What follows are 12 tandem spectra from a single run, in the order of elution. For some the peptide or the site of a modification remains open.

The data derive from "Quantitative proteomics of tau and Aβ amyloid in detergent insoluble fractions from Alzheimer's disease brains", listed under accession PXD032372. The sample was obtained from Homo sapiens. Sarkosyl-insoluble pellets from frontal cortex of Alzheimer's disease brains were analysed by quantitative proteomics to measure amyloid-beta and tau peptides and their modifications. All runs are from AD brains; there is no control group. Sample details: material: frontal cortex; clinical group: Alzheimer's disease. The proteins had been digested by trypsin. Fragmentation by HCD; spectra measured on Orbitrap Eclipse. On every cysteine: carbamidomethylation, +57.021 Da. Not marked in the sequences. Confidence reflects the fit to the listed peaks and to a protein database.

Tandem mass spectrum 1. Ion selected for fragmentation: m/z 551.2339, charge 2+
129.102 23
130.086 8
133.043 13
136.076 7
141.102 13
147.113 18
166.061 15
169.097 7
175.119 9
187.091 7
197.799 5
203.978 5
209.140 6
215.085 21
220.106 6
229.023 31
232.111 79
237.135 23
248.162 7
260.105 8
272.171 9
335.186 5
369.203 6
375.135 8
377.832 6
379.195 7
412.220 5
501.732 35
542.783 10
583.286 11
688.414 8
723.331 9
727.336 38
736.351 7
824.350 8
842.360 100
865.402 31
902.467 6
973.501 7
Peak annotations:
175.119	y1 +R
583.286	y5
727.336	y7 +GS
842.360	y8 +D
260.105	b2 +CV
375.135	b3 +D
824.350	y8-H2O
133.043	a1
232.111	a2
Match: CVDGSSSSFR
Match confidence: 90%
Not ruled out: nothing close
PTMs: only the fixed ones
Chemical formula: C43H68N14O18S
Share of listed intensity explained: 44%
Cleavages seen: 4 of 9
Protein match: Metabotropic glutamate receptor 5 (GRM5, P41594)
Observed mass: 1100.453 Da

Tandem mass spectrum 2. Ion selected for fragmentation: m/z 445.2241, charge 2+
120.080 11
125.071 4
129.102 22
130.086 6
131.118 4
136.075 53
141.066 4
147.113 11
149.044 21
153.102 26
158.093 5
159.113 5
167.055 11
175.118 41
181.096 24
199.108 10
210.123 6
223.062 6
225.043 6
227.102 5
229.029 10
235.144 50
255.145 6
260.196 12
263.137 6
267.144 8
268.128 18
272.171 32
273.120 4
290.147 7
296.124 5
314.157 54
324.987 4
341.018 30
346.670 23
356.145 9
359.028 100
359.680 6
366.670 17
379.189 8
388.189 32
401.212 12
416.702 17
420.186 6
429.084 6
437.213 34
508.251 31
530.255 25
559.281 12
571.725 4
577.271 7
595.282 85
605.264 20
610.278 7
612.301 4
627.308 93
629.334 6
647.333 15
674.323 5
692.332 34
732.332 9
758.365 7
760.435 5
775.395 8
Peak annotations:
175.118	y1 +R
272.171	y2 +P
401.212	y3 +E
530.255	y4 +E
627.308	y5 +P
314.157	y5²⁺
263.137	b2 +YV
158.093	y1-NH3
255.145	y2-NH3
610.278	y5-NH3
235.144	a2
356.145	int. PEE
136.075	immonium Y
Match: YVPEEPR
Match confidence: 99%
Not ruled out: nothing close
PTMs: none
Chemical formula: C40H60N10O13
Share of listed intensity explained: 33%
Cleavages seen: 5 of 6
Protein match: Apical junction component 1 homolog (AJM1, C9J069)
Observed mass: 888.434 Da

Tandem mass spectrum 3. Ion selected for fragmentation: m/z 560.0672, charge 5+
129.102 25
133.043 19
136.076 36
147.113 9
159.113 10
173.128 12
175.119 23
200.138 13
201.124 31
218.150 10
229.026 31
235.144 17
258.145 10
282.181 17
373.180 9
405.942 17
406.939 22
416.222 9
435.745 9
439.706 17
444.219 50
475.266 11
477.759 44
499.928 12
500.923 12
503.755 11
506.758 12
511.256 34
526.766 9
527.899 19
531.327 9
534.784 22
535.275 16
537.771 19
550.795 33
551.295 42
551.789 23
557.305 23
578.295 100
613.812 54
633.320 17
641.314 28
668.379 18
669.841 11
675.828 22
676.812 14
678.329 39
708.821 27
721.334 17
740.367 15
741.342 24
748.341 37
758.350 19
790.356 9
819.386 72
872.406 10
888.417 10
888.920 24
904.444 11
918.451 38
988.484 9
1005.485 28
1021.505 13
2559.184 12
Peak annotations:
175.119	y1 +R
475.266	y4 +KGD
477.759	y8²⁺
534.784	y9²⁺ +N
578.295	y10²⁺ +S
613.812	y11²⁺ +A
678.329	y12²⁺ +E
758.350	y13²⁺ +C
888.417	y15²⁺ +PY
373.180	b3 +RSE
444.219	b4 +A
557.305	b5 +L
1021.505	b9
511.256	b9²⁺
641.314	b11²⁺ +PY
721.334	b12²⁺ +C
416.222	a4
282.181	int. ALP
133.043	immonium C(cam)
136.076	immonium Y
Match: RSEALPEHTPYCEASNPRPEKGDR
Match confidence: 99%
Not ruled out: nothing close
PTMs: only the fixed ones
Chemical formula: C116H182N38O41S
Share of listed intensity explained: 41%
Cleavages seen: 12 of 23
Protein match: Centrosomal protein of 170 kDa protein B (CEP170B, Q9Y4F5)
Observed mass: 2795.300 Da

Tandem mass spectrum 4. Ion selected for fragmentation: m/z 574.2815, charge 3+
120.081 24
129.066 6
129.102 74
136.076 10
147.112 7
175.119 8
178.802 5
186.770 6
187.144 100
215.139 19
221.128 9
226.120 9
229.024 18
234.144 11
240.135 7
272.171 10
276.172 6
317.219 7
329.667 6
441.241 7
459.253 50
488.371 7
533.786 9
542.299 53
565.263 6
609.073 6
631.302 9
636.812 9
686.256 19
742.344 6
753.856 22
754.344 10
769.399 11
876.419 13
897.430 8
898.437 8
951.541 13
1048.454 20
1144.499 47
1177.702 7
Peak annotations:
147.112	y1 +K
234.144	y2 +S
459.253	y4 +PQ
631.302	y6 +GD
1144.499	y11
636.812	y12²⁺ +K
753.856	y14²⁺ +SF
215.139	b2 +TL
129.102	y1-H2O
441.241	y4-H2O
221.128	y4-H2O²⁺
742.344	y7-NH3
187.144	a2
129.066	int. GA
226.120	int. PQ
276.172	int. FK
120.081	immonium F
Match: TLSFKPCGAQGDPQSK
Match confidence: 90%
Not ruled out: nothing close
PTMs: only the fixed ones
Chemical formula: C73H117N21O25S
Share of listed intensity explained: 61%
Cleavages seen: 7 of 15
Protein match: IQ motif and SEC7 domain-containing protein 3 (IQSEC3, Q9UPP2)
Observed mass: 1719.823 Da

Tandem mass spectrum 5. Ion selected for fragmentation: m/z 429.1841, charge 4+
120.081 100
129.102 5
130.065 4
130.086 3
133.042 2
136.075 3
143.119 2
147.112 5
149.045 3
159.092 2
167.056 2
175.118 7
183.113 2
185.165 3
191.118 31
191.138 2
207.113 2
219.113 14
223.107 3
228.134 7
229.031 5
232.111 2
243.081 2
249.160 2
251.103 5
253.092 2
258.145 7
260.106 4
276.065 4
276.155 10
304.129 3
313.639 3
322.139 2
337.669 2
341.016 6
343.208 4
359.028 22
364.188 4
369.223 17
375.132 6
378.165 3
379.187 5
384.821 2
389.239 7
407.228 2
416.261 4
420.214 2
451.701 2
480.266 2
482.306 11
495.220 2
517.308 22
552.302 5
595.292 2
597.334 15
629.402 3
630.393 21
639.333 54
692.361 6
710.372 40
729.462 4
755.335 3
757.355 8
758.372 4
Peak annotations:
175.118	y1 +R
343.208	y3 +PA
480.266	y4 +H
595.292	y5 +D
378.165	y6²⁺ +C
451.701	y7²⁺ +F
495.220	y8²⁺ +S
120.081	immonium F
133.042	immonium C(cam)
159.092	immonium W
Match: ASHDGWASFCDHPAR
Match confidence: 99%
Not ruled out: nothing close
PTMs: only the fixed ones
Chemical formula: C73H100N24O23S
Share of listed intensity explained: 23%
Cleavages seen: 7 of 14
Protein match: Protein phosphatase 1 regulatory subunit 3F (PPP1R3F, Q6ZSY5)
Observed mass: 1712.707 Da
Probably co-isolated: FASYIEK (2+), giving y1 147.112, b2 219.113, y2 276.155, y3 389.239, y4 552.302, y5 639.333, y6 710.372

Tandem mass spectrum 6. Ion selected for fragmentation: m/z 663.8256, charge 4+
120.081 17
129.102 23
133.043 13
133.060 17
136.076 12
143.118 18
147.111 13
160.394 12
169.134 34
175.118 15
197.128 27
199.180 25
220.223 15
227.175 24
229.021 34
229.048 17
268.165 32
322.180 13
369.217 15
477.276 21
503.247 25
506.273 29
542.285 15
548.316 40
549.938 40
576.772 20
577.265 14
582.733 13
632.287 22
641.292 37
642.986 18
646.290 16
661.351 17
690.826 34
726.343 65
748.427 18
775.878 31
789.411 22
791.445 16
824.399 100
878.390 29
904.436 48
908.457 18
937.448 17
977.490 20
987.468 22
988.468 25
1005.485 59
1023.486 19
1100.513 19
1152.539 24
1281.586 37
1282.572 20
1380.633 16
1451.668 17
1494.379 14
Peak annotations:
175.118	y1 +R
477.276	y4 +SSK
548.316	y5 +A
748.427	y7 +SL
908.457	y8 +C
1023.486	y9 +D
1152.539	y10 +E
576.772	y10²⁺
1281.586	y11 +E
641.292	y11²⁺
1380.633	y12 +V
690.826	y12²⁺
1451.668	y13 +A
726.343	y13²⁺
775.878	y14²⁺ +V
824.399	y15²⁺ +P
549.938	y15³⁺
661.351	b7
789.411	b8 +Q
904.436	b9 +D
1005.485	b10 +T
503.247	b10²⁺
632.287	y11-H2O²⁺
369.217	b4-NH3
542.285	b6-H2O
322.180	b7-H2O²⁺
987.468	b10-H2O
988.468	b10-NH3
977.490	a10
169.134	int. PV-CO
197.128	int. PV
268.165	int. PVA
133.043	immonium C(cam)
Match: KGSISSTQDTPVAVEEDCSLASSKR
Match confidence: 99%
Not ruled out: nothing close
PTMs: only the fixed ones
Chemical formula: C107H182N32O44S
Share of listed intensity explained: 69%
Cleavages seen: 15 of 24
Protein match: Membrane-associated phosphatidylinositol transfer protein 3 (PITPNM3, Q9BZ71)
Observed mass: 2651.273 Da

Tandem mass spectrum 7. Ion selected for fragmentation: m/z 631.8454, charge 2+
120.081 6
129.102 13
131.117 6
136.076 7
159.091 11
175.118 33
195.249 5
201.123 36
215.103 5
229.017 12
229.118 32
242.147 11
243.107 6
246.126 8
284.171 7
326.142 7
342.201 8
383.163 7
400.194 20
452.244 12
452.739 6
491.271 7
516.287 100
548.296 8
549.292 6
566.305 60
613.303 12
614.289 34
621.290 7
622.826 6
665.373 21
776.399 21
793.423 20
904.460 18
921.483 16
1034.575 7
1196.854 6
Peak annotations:
284.171	y2 +HK
566.305	y5 +PNA
665.373	y6 +V
793.423	y7 +Q
921.483	y8 +Q
1034.575	y9 +L
229.118	b2 +DL
342.201	b3 +L
129.102	y1-H2O
776.399	y7-NH3
904.460	y8-NH3
452.739	y8-NH3²⁺
452.244	b4-H2O
201.123	a2
Match: DLLQQVPNAHK
Match confidence: 99%
Not ruled out: nothing close
PTMs: none
Chemical formula: C55H91N17O17
Share of listed intensity explained: 46%
Cleavages seen: 6 of 10
Protein match: Kinesin-like protein KIF21A (KIF21A, Q7Z4S6)
Observed mass: 1261.676 Da

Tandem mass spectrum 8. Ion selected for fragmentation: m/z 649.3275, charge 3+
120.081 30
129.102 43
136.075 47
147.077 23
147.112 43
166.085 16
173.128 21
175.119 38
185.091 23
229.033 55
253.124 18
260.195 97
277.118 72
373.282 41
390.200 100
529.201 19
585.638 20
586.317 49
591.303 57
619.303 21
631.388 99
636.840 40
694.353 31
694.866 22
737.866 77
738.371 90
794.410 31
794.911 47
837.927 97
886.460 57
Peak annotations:
175.119	y1 +R
636.840	y11²⁺
694.353	y12²⁺ +D
737.866	y13²⁺ +S
794.410	y14²⁺ +L
837.927	y15²⁺ +S
886.460	y16²⁺ +P
591.303	y16³⁺
147.077	a2
136.075	immonium Y
738.371	y13²⁺ 13C
794.911	y14²⁺ 13C
Match: SSPSLSDSYSHLSGRPIR
Match confidence: 90%
Not ruled out: nothing close
PTMs: none
Chemical formula: C82H132N26O29
Share of listed intensity explained: 45%
Cleavages seen: 7 of 17
Protein match: GRB10-interacting GYF protein 1 (GIGYF1, O75420)
Observed mass: 1944.961 Da

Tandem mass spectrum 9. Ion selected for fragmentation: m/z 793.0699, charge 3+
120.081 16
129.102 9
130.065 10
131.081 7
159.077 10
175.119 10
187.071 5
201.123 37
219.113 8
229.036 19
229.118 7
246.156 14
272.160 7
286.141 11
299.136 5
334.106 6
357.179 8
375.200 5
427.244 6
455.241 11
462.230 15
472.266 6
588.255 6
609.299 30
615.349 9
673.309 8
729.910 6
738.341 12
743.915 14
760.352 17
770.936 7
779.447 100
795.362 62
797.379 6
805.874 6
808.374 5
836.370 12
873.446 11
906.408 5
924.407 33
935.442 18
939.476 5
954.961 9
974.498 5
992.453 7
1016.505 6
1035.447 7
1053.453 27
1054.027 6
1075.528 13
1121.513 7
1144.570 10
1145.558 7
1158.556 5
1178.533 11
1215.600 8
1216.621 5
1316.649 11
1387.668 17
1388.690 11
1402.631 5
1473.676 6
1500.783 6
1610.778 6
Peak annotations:
615.349	y5
1016.505	y9
1144.570	y11 +GA
1215.600	y12 +A
1316.649	y13 +T
1387.668	y14 +A
1500.783	y15 +I
974.498	y20²⁺
159.077	b2 +SA
272.160	b3 +L
129.102	y1-H2O
131.081	a2
120.081	immonium F
Match: SALSAASAFAIATAGANEGTPNKEK
Match confidence: 90%
Not ruled out: nothing close
PTMs: none
Chemical formula: C101H165N29O37
Share of listed intensity explained: 15%
Cleavages seen: 10 of 24
Protein match: Ras-specific guanine nucleotide-releasing factor 1 (RASGRF1, Q13972)
Observed mass: 2376.188 Da

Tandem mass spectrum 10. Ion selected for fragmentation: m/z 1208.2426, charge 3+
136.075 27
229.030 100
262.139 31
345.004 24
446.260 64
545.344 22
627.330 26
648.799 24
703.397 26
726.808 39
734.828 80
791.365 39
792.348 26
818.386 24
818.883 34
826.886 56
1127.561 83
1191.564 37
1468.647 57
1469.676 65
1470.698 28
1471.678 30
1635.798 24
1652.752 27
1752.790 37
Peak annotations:
262.139	y2 +DK
446.260	y4 +AL
703.397	y7 +SAV
1127.561	y11
627.330	b6
648.799	b12²⁺
1468.647	b14 +GD
734.828	b14²⁺
791.365	b15²⁺ +I
1652.752	b16 +A
826.886	b16²⁺
818.386	b16-NH3²⁺
136.075	immonium Y
818.883	b16-NH3²⁺ 13C
Match: RPGTSQAGYTNYGDIAVATTEDNLSSSYSAVALDK
Match confidence: 90%
Not ruled out: nothing close
PTMs: none
Chemical formula: C154H240N42O59
Share of listed intensity explained: 58%
Cleavages seen: 9 of 34
Protein match: Rho GTPase-activating protein 32 (ARHGAP32, A7KAX9)
Observed mass: 3621.706 Da

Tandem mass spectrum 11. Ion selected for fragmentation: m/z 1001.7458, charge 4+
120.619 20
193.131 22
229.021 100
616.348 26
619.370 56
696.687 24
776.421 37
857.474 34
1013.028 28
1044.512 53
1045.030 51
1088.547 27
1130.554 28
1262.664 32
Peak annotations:
619.370	y5
857.474	y7 +HT
776.421	y14²⁺
1044.512	y18²⁺
696.687	y18³⁺
616.348	b5
Match: LQFQVPEGLCASSPTLTSPM[Oxidation]EYPSPVNSLHTPPLHR
Match confidence: 60%
Not ruled out: nothing close
Observed mass: 4002.954 Da

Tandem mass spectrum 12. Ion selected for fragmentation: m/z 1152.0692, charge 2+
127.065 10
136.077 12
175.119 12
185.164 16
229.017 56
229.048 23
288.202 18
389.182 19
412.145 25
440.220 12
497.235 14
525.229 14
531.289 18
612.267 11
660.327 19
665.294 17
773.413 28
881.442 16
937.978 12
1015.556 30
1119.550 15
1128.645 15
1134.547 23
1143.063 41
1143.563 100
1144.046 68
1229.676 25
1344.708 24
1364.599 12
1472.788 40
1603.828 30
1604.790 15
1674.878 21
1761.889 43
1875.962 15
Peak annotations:
175.119	y1 +R
288.202	y2 +L
531.289	y4 +NE
660.327	y5 +E
773.413	y6 +L
1015.556	y8 +NK
1128.645	y9 +I
1229.676	y10 +T
1344.708	y11 +D
1472.788	y12 +Q
1603.828	y13 +M
1674.878	y14 +A
1761.889	y15 +S
881.442	y15²⁺
937.978	y16²⁺ +I
412.145	b4-NH3
525.229	b5-NH3
612.267	b6-NH3
1143.063	prec-H2O²⁺
1143.563	prec-NH3²⁺
Match: QNADISAMQDTINKLENELR
Match confidence: 99%
Not ruled out: nothing close
PTMs: none
Chemical formula: C94H159N29O36S
Share of listed intensity explained: 63%
Cleavages seen: 14 of 19
Protein match: Neurofilament light polypeptide (NEFL, P07196)
Observed mass: 2302.124 Da